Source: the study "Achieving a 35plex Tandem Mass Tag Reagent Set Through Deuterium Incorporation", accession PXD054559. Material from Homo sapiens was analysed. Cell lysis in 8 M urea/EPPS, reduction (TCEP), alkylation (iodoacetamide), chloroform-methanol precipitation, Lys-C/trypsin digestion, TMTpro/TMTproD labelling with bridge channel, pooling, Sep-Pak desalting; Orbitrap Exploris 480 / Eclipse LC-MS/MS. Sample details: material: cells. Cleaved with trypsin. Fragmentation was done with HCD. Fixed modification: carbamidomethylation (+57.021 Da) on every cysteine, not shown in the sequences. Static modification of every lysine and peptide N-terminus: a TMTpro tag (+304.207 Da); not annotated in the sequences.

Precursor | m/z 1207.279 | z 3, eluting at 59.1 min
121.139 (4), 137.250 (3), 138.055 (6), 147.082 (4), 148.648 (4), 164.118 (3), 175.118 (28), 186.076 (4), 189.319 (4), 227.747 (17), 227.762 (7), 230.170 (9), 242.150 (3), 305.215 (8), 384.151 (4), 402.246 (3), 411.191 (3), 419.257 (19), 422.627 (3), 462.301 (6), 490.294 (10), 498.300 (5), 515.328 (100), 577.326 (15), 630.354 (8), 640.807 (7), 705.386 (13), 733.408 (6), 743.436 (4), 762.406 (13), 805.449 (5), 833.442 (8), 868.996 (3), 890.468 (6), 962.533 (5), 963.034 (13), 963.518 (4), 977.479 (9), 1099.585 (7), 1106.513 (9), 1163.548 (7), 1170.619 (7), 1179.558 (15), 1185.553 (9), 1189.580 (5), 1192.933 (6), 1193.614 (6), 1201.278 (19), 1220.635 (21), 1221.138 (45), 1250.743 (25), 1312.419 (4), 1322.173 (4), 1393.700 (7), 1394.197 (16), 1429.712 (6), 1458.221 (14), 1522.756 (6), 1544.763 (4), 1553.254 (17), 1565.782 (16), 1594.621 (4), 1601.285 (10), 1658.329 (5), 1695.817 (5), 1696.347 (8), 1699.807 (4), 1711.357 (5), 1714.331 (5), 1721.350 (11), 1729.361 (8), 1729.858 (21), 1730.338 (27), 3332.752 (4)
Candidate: NASQGAGSSDTAASGESTGSGQ[Deamidated]RPPTIVLDLQVR
Match probability: 85%
Competing matches: another sequence or form (confidence 15%)
Modifications: deamidation on Q22; Monoisotopic mass: 3618.8046 Da; Explained intensity: 65%; Backbone bonds with an ion: 19 of 33; From protein: E3 ubiquitin-protein ligase RLIM (RLIM, Q9NVW2); Order not fixed by the main ion series: S9-D10, S14-E16, S17-T18, G19-R23, P24-V28, Q32-V33
Interpreted peaks: 515.328: y4; 1221.138: y24(2+); 175.118: y1; 1250.743: y11; 1201.278: prec-H2O(3+); 419.257: b1; 1553.254: b30(2+); 1565.782: y32(2+); 1394.197: y28(2+); 1179.558: b10; 577.326: b3; 1458.221: y30(2+); 705.386: b4; 762.406: b5; 963.034: y18(2+); 490.294: b2; 1601.285: y33(2+); 1185.553: b23(2+); 977.479: b8; 833.442: b6; 305.215: cleaved tag; 630.354: y5; 1170.619: y23(2+); 1099.585: y21(2+); 462.301: a2; 890.468: b7; 1429.712: y29(2+); 805.449: a6; 498.300: y4-NH3; 1714.331: b33-H2O(2+); 1544.763: b30-NH3(2+); 743.436: y6; 1322.173: y26(2+); 402.246: y3; 868.996: y16(2+); 242.150: int. LQ